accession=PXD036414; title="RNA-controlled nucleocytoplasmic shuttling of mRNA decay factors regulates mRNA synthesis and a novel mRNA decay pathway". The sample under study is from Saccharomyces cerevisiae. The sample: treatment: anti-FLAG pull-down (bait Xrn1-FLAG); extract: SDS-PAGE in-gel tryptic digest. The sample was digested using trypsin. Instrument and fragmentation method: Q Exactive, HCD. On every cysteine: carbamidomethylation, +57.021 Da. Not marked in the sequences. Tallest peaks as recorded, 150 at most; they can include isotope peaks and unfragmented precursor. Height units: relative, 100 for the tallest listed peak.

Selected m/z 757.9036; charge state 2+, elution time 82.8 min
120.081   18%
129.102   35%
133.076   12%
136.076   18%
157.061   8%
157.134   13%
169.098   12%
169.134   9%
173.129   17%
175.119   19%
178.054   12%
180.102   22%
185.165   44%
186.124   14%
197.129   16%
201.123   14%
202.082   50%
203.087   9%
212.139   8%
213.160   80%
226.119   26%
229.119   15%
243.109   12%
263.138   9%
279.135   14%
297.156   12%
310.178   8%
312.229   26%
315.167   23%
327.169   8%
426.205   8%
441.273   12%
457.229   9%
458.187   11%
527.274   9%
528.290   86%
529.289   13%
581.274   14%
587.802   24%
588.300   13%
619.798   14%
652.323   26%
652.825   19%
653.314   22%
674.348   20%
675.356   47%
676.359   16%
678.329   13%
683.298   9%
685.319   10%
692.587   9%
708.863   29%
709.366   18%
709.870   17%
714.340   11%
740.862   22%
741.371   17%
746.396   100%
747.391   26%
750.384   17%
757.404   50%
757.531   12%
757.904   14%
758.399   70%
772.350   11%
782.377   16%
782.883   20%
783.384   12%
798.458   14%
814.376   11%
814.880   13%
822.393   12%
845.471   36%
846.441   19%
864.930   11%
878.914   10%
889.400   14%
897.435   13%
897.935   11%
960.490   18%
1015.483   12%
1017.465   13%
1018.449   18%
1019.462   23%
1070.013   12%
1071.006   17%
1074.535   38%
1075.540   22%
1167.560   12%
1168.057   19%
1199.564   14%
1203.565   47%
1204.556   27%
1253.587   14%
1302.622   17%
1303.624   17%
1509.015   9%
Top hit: VLVENDVAFPANAR
Confidence: near certain
Alternatives: none
Mods: none
Organism: Saccharomyces cerevisiae
Neutral mass: 1513.793 Da
Residues the ladder does not order: V1-L2, P10-A13
Fragment matches: 120.081 (imm. F); 169.098 (PA internal); 175.119 (y1); 185.165 (a2); 201.123 (VE-CO internal); 213.160 (b2); 229.119 (VE internal); 312.229 (b3); 441.273 (b4); 458.187 (VEND internal); 528.290 (y5); 529.289 (y5 M+1); 653.314 (b6-NH3); 675.356 (y6); 676.359 (y6 M+1); 746.396 (y7); 757.904 (precursor++); 845.471 (y8); 960.490 (y9); 1074.535 (y10); 1075.540 (y10 M+1)